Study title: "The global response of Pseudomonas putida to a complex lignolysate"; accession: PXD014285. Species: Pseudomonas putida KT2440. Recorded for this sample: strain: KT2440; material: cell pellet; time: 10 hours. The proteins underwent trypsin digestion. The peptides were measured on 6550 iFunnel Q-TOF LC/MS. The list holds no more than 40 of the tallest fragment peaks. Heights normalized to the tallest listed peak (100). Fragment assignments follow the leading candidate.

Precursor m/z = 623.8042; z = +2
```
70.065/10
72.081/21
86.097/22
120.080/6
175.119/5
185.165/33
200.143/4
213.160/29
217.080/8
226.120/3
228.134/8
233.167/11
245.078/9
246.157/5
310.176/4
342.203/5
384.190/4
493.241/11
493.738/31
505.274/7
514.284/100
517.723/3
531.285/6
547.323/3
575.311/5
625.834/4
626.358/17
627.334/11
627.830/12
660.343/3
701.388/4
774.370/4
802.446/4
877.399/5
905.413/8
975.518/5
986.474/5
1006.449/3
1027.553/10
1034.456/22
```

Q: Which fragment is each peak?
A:
175.119: y1+
246.157: y2+
531.285: y5+
905.413: y8+
1034.456: y9+
517.723: y9++
213.160: b2+
342.203: b3+
185.165: a2+
72.081: imm V
86.097: imm L/I

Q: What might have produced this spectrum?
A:
- IVEDMQDGLAR	0.98

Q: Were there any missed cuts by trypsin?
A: The peptide contains none.

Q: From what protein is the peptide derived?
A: dihydrouracil dehydrogenase (NAD(+)) (pydA, Q88FQ0), residues 293 to 303.